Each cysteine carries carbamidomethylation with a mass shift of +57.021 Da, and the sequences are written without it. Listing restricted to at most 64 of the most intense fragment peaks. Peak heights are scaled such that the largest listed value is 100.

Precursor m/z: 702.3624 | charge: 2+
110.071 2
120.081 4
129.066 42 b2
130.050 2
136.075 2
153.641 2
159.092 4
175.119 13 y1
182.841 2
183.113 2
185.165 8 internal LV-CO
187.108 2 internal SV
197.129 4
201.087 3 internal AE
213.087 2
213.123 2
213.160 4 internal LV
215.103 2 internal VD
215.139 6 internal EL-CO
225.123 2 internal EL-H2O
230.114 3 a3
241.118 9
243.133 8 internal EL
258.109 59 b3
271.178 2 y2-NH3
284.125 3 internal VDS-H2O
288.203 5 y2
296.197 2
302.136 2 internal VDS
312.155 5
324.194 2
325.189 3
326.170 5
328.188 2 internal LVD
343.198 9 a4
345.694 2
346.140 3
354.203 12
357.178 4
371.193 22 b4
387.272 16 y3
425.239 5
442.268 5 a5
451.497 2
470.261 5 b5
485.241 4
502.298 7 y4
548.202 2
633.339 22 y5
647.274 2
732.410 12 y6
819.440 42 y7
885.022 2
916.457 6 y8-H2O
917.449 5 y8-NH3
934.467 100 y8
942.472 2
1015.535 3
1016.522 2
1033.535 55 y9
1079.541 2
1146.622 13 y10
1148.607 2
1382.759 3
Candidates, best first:
#1 GAELVDSVMDVIR (confidence 99%)
Mods: none
Mass error: -1.7 ppm
Protein: Tubulin beta chain (TUB2, P02557)
Neutral mass: 1402.710 Da
Order taken from the database: G1-A2

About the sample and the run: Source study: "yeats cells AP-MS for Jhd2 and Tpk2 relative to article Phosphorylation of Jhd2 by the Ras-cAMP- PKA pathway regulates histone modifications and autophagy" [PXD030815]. Derived from Saccharomyces cerevisiae. The sample: material: affinity-purified protein complexes from cell lysate; medium: YPD rich medium; time: grown to OD600 1.0; extract: anti-FLAG or IgG bead affinity purification, on-bead trypsin digest. Protease for the digest: trypsin. Instrument used: Q Exactive HF. Fragmentation used: HCD.